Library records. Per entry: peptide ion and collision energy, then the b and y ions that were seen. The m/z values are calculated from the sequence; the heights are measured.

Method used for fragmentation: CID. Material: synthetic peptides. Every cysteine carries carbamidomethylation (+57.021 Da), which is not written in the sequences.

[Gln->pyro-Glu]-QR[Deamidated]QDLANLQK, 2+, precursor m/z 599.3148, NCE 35
269.1244: 8 b2 / 275.1714: 9 y2 / 313.1506: 2 b5++ / 388.2554: 18 y3 / 397.1830: 13 b3 / 462.2327: 2 b8++ / 465.2562: 5 y8++ / 502.2984: 100 y4
512.2100: 37 b4 / 526.2620: 2 b9++ / 543.7988: 5 y9++ / 573.3355: 96 y5 / 625.2940: 56 b5 / 686.4196: 7 y6 / 696.3311: 71 b6 / 801.4465: 26 y7
810.3741: 14 b7 / 923.4581: 32 b8 / 929.5051: 17 y8 / 1051.5167: 19 b9

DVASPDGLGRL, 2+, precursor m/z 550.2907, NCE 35
215.1026: 29 b2 / 286.1397: 22 b3 / 288.2030: 2 y2 / 345.2245: 20 y3 / 364.2085: 18 y7++ / 373.1718: 47 b4 / 407.7245: 12 y8++ / 443.2431: 29 y9++
458.3085: 2 y4 / 484.7434: 20 b10++ / 492.7773: 2 y10++ / 515.3300: 6 y5 / 585.2515: 2 b6 / 630.3569: 2 y6 / 727.4097: 100 y7 / 755.3570: 10 b8
812.3785: 2 b9 / 814.4418: 38 y8 / 885.4789: 44 y9 / 968.4796: 2 b10

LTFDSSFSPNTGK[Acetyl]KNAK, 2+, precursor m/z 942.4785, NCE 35
332.1928: 9 y3 / 451.7563: 1 y8++ / 460.2878: 11 y4 / 477.2344: 8 b4 / 500.2827: 5 y9++ / 543.7988: 4 y10++ / 564.2664: 2 b5 / 617.3329: 4 y11++
630.3933: 6 y5 / 651.2985: 5 b6 / 660.8489: 5 y12++ / 687.4148: 14 y6 / 704.3650: 84 y13++ / 712.8383: 4 b13++ / 761.8784: 20 y14++ / 776.8857: 4 b14++
788.4625: 12 y7 / 798.3668: 4 b7 / 833.9072: 4 b15++ / 835.4127: 51 y15++ / 869.4258: 17 b16++ / 885.3989: 18 b8 / 885.9365: 19 y16++ / 902.5054: 13 y8
982.4517: 13 b9 / 999.5582: 100 y9 / 1086.5902: 71 y10 / 1197.5422: 3 b11 / 1233.6586: 23 y11 / 1254.5637: 1 b12 / 1320.6907: 15 y12 / 1407.7227: 16 y13
1424.6692: 5 b13 / 1522.7496: 5 y14 / 1552.7642: 3 b14 / 1666.8071: 3 b15 / 1669.8180: 1 y15 / 1737.8442: 5 b16

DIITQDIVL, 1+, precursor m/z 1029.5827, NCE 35
342.2024: 2 b3 / 344.2544: 1 y3 / 443.2500: 3 b4 / 571.3086: 5 b5 / 587.3399: 1 y5 / 686.3356: 11 b6 / 688.3876: 6 y6 / 799.4196: 48 b7
801.4716: 2 y7 / 898.4880: 100 b8

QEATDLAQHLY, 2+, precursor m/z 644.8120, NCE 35
182.0812: 4 y1 / 258.1085: 8 b2 / 295.1652: 18 y2 / 329.1456: 6 b3 / 430.1932: 2 b4 / 432.2242: 44 y3 / 480.7429: 11 y8++ / 497.7331: 22 b9++
516.2615: 9 y9++ / 545.2202: 100 b5 / 554.2751: 77 b10++ / 560.2827: 42 y4 / 580.7828: 5 y10++ / 631.3198: 87 y5 / 658.3043: 3 b6 / 729.3414: 5 b7
744.4039: 41 y6 / 857.4000: 5 b8 / 859.4308: 38 y7 / 960.4785: 22 y8 / 994.4589: 33 b9 / 1031.5156: 28 y9 / 1107.5430: 25 b10 / 1160.5582: 2 y10

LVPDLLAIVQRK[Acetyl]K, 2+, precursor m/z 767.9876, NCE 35
317.2183: 1 y2 / 473.3195: 3 y3 / 538.3235: 1 b5 / 555.8715: 9 y9++ / 601.3780: 5 y4 / 651.4076: 1 b6 / 661.9114: 100 y11++ / 700.4464: 9 y5
711.4456: 3 y12++ / 722.4447: 4 b7 / 813.5305: 7 y6 / 835.5287: 3 b8 / 884.5676: 10 y7 / 997.6517: 5 y8 / 1110.7357: 1 y9 / 1218.7568: 1 b11
1322.8154: 6 y11 / 1388.8624: 2 b12

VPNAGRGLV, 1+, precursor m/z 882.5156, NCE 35
311.1714: 2 b3 / 382.2085: 7 b4 / 439.2299: 5 b5 / 444.2929: 2 y4 / 501.3144: 4 y5 / 572.3515: 11 y6 / 595.3311: 42 b6 / 652.3525: 10 b7
686.3944: 18 y7 / 765.4366: 29 b8 / 783.4471: 100 y8